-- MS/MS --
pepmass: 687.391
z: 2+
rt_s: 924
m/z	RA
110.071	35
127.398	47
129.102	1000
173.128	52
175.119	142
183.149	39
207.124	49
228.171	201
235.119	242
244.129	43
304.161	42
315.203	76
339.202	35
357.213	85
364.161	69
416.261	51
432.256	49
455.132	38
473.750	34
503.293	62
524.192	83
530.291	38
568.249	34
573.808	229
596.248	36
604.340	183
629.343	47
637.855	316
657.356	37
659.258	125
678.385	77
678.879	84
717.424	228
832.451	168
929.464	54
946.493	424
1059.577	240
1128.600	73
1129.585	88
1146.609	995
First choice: VKSLNDITAKER (confidence 0.99)
PTMs: none
Formula: C58H104N18O20
Calculated mass: 1372.7674 Da
Share of listed intensity explained: 65%
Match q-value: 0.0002
Order not shown by the fragments: none
Assigned peaks: [(175.119, "y1"), (228.171, "b2"), (304.161, "y2"), (315.203, "b3"), (432.256, "y3"), (473.750, "y8^2"), (503.293, "y4"), (530.291, "y9^2"), (573.808, "y10^2"), (604.340, "y5"), (629.343, "y11-NH3^2"), (637.855, "y11^2"), (657.356, "b6"), (678.385, "parent-H2O^2"), (678.879, "parent-NH3^2"), (717.424, "y6"), (832.451, "y7"), (929.464, "y8-NH3"), (946.493, "y8"), (1059.577, "y9"), (1128.600, "y10-H2O"), (1129.585, "y10-NH3"), (1146.609, "y10")]

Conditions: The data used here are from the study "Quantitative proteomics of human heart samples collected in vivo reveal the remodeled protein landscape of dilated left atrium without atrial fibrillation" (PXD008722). Biological source: Homo sapiens. Sample conditions: material: right atrium biopsy; clinical group: mitral valve regurgitation; fraction: 11. Protease: trypsin. Note that the data were acquired on Q Exactive with HCD fragmentation.